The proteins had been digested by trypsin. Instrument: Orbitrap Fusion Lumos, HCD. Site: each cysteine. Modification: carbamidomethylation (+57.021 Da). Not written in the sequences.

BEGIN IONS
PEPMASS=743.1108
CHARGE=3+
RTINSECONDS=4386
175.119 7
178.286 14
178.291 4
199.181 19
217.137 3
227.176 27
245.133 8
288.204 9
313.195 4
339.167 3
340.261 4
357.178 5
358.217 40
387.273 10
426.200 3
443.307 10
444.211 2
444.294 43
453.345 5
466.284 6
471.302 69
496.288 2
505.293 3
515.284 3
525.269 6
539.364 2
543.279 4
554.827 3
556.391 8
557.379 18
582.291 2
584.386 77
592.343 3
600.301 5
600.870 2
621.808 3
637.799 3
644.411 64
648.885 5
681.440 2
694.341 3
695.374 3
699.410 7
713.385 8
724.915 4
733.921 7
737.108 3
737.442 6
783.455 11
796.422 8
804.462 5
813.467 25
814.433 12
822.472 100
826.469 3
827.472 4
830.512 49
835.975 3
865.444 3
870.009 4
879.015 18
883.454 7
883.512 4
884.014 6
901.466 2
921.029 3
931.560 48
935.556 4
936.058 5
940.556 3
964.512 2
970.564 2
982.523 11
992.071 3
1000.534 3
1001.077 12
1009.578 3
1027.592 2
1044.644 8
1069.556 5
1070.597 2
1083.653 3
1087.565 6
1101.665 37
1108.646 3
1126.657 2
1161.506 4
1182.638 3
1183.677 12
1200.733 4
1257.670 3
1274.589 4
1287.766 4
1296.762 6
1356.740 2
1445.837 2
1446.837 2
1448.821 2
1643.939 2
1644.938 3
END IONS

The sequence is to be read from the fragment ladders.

The precursor m/z of 743.1108 at charge 3+ translates to a neutral mass of 2226.311 Da.

From a start of water plus a proton (19.018), the y ions read from the C-terminal end:
y1 175.119: +156.101 = R
y2 288.204: +113.085 = L/I
y3 387.273: +99.069 = V
y4 444.294: +57.021 = G
y5 557.379: +113.085 = L/I
y6 644.411: +87.032 = S
y8 830.512: +186.101 = a gap that may be S + V (this step gives no order)
y9 931.560: +101.048 = T
y10 1044.644: +113.084 = L/I
y11 1101.665: +57.021 = G
y12 1200.733: +99.068 = V
y13 1287.766: +87.033 = S
y15 1445.837: +158.071 = a gap that may be A + S, or G + T (this step gives no order)
y17 1643.939: +198.102 = a gap that may be P + T (this step gives no order)
Final y -> MH+: 583.38 = an unread stretch

From the N-terminus, the b series, with one proton (1.007) as its origin:
b2 227.176: +226.169 = possibly L/I + L/I
b3 358.217: +131.041 = M
b4 471.302: +113.085 = L/I
b5 584.386: +113.084 = L/I
b6 681.440: +97.054 = P
b ion 940.556: +259.116 = a gap that may be C(+57.02) + V, or K + M, or M + Q (this step gives no order)
b ion 1027.592: +87.036 = S
b ion 1126.657: +99.065 = V
b ion 1183.677: +57.020 = G
b ion 1296.762: +113.085 = L/I

Across the two ladders, b 681.440 to the complement of y 1445.837: 101.05 = T

Putting the steps together: <226.169>MLLPT<158.071>SVGLT<186.101>SLGVLR. This is not a full sequence. Any L could be I.

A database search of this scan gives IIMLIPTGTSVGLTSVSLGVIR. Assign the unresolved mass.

II weighs 226.168, for the gap of 226.169.
GT weighs 158.069, for the gap of 158.071.
SV weighs 186.100, for the gap of 186.101.
Peptide mass: 2226.302 Da (calculated).

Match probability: 99%
Annotated peaks: 822.47 y17 2+, 584.39 b5, 471.30 b4, 644.41 y6, 830.51 y8, 931.56 y9, 444.29 y4, 358.22 b3, 1101.67 y11, 227.18 b2, 199.18 a2, 557.38 y5, 879.02 y18 2+, 1183.68 b12, 1001.08 y20 2+, 443.31 a4, 387.27 y3, 288.20 y2, 1044.64 y10, 556.39 a5, 245.13 int. IM, 175.12 y1, 466.28 y9 2+, 1296.76 b13, 737.44 parent-NH3 3+, 936.06 y19 2+ 13C, 357.18 int. PTGT, 870.01 y18-H2O 2+, 1200.73 y12, 935.56 y19 2+, 543.28 int. PTGTSV, 1287.77 y13, 1644.94 y17 13C, 1108.65 b11-H2O, 1009.58 b10-H2O, 737.11 parent-H2O 3+, 940.56 b9, 992.07 y20-H2O 2+, 1083.65 y11-H2O, 217.14 int. IM-CO, 1027.59 b10, 1126.66 b11, 1446.84 y15 13C, 1643.94 y17, 600.87 y12 2+, 1445.84 y15, 681.44 b6, 444.21 int. PTGTS